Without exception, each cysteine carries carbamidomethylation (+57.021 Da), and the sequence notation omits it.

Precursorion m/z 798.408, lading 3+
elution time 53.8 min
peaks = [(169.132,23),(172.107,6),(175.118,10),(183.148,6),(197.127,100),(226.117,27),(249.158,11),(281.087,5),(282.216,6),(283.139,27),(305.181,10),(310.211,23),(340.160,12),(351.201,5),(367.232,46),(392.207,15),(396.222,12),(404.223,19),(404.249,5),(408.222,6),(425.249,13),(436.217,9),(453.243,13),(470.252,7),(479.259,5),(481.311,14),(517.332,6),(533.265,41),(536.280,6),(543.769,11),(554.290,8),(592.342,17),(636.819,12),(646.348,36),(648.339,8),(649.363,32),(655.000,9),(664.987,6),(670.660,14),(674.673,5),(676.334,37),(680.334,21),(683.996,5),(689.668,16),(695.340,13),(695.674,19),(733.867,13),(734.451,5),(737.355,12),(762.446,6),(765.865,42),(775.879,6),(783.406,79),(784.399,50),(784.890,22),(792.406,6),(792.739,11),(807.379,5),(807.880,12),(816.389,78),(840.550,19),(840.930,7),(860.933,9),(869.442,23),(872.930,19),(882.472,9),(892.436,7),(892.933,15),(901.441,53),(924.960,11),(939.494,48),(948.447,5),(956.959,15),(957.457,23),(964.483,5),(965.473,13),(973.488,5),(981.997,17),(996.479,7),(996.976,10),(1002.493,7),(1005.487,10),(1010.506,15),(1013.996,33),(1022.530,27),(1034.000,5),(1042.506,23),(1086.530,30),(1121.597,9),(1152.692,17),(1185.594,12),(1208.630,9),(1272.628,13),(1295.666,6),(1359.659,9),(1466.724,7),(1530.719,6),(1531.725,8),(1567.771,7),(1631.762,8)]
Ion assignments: y1 = 175.12, y4 = 404.22, y5 = 533.27, y6 = 646.35, y7 = 783.41, y7++ = 392.21, y8 = 882.47, y9 = 939.49, y9++ = 470.25, y10 = 1086.53, y10++ = 543.77, y11 = 1185.59, y12 = 1272.63, y12++ = 636.82, y13 = 1359.66, y13++ = 680.33, y14++ = 737.36, y15 = 1530.72, y15++ = 765.87, y16 = 1631.76, y16++ = 816.39, y17++ = 872.93, y18++ = 901.44, y19++ = 965.47, y20++ = 1014.00, y21++ = 1042.51, y21+++ = 695.34, b2 = 197.13, b3 = 310.21, b4 = 367.23, b6 = 592.34, b7 = 649.36, b8 = 762.45, b12 = 1121.60, b13 = 1208.63, y10-CH4SO = 1022.53, y13-CH4SO = 1295.67, y13-CH4SO++ = 648.34, y15-CH4SO = 1466.72, y15-CH4SO++ = 733.87, y16-CH4SO = 1567.77, y16-H2O++ = 807.38, y16-NH3++ = 807.88, y17-CH4SO++ = 840.93, y18-CH4SO++ = 869.44, y18-H2O++ = 892.44, y18-NH3++ = 892.93, y19-NH3++ = 956.96, y20-CH4SO++ = 982.00, y20-NH3++ = 1005.49, y21-CH4SO++ = 1010.51, y21-NH3++ = 1034.00, a2 = 169.13, a3 = 282.22, a8 = 734.45, prec-H2O+++ = 792.41, prec-NH3+++ = 792.74, int PQ = 226.12, int GPQ = 283.14, int GPQG = 340.16, int IGPQ = 396.22, int VHIE = 479.26, int PQGLTG = 554.29, y21+++ M+1 = 695.67, y19-NH3++ M+1 = 957.46, y15 M+1 = 1531.73
Ranking:
1. [+26.0157]-LGIGPQGLTGNSSVM[+15.9949]GVHIESAAR, 85%
2. something else, 15%
Mods: an acetaldehyde adduct on the N-terminus and oxidation on M15
Matched intensity: 78%
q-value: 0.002

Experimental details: The digesting enzyme was trypsin. Mass spectrometer: Orbitrap Fusion Lumos. Fragmentation method: HCD.